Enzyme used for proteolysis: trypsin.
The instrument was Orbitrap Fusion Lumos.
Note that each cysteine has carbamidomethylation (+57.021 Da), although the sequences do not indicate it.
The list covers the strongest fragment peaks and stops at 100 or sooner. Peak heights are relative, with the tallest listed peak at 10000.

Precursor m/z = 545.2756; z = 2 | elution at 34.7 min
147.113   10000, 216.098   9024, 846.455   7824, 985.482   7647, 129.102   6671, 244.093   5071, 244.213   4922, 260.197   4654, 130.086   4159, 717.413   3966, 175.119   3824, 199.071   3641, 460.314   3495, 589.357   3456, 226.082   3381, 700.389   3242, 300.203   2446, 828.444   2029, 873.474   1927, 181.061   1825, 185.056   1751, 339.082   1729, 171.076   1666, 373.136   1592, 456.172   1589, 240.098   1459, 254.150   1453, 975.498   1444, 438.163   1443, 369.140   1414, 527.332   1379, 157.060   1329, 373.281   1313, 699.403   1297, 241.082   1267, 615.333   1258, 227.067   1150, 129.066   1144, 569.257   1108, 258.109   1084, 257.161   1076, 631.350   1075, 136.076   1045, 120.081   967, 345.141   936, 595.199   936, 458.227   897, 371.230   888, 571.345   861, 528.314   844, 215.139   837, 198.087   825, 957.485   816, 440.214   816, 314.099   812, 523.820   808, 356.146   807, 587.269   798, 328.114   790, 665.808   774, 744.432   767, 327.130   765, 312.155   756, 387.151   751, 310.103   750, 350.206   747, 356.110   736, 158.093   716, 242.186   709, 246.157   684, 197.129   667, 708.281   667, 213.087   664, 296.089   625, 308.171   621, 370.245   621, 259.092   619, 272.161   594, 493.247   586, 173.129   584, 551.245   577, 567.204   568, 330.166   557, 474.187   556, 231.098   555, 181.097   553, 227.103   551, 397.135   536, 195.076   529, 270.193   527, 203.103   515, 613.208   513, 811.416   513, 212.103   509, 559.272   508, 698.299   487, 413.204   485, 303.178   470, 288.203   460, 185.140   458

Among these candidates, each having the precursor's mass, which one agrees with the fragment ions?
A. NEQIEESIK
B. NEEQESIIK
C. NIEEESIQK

The answer is B.

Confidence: confident, 99%
Annotation:
y1-H2O 129.102
y1-NH3 130.086
y1 147.113
a2 216.098
b2-H2O 226.082
b2-NH3 227.067
internal EE-CO 231.098
internal EQ-H2O 240.098
internal EE-H2O 241.082
y2-H2O 242.186
b2 244.093
internal EQ 258.109
internal EE 259.092
y2 260.197
internal ESI-H2O 312.155
internal ESI 330.166
a3 345.141
y6-H2O²⁺ 350.206
b3-NH3 356.110
internal EEQ-H2O 369.140
b3 373.136
y3 373.281
internal EEQ 387.151
internal QESI 458.227
y4 460.314
y5-H2O 571.345
y5 589.357
b5-NH3 613.208
y6-H2O 699.403
y6-NH3 700.389
y6 717.413
y7-H2O 828.444
y7 846.455
y8-H2O 957.485
y8 975.498